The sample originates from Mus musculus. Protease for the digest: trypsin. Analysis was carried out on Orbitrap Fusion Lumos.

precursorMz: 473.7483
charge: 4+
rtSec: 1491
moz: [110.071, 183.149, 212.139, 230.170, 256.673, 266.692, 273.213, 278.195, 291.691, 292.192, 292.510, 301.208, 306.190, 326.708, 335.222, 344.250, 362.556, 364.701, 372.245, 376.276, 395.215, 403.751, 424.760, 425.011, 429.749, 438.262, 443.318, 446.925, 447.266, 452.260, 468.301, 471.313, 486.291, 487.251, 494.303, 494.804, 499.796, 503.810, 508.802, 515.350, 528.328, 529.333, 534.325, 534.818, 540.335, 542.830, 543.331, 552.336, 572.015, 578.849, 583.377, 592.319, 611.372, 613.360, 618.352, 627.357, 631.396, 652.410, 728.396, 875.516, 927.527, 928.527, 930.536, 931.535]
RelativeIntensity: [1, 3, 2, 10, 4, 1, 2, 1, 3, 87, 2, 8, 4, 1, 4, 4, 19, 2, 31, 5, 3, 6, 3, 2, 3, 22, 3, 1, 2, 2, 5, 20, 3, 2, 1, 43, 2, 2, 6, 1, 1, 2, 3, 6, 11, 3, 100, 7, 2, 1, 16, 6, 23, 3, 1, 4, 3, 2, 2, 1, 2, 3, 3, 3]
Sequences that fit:
1. (+229.16)-AAVS(+79.97)APLS(+79.97)HHRK(+229.16) - 0.99
Elemental formula: C71[13C]8H134N22[15N]2O25P2; Monoisotopic mass: 1890.9636 Da; Mass error: +0.2 ppm; Cleavages seen: 9 of 11; From protein: Histidine-rich calcium-binding protein (Hrc, Q9WVE4); Position in protein: 588-599; Organism: Mus musculus; Neutral mass: 1890.964 Da; Residues the ladder does not order: S4-A5, P6-L7
Marked peaks: 543.33 -> y_7-H3PO4++ | 494.80 -> y_6-H3PO4++ | 372.25 -> b_2 | 611.37 -> b_5-H3PO4 | 438.26 -> y_5-H3PO4++ | 471.31 -> b_3 | 540.34 -> b_4-H3PO4 | 230.17 -> whole tag | 301.21 -> b_1 | 403.75 -> y_4++ | 592.32 -> y_7++ | 376.28 -> y_1 | 344.25 -> a_2 | 335.22 -> y_3++ | 443.32 -> a_3 | 395.22 -> y_7+++ | 487.25 -> y_5++ | 652.41 -> y_3-NH3 | 273.21 -> a_1 | 515.35 -> y_2-NH3 | 875.52 -> y_5-H3PO4 | 326.71 -> y_3-NH3++ | 110.07 -> imm. H | 266.69 -> y_2++ | 578.85 -> y_8-H3PO4++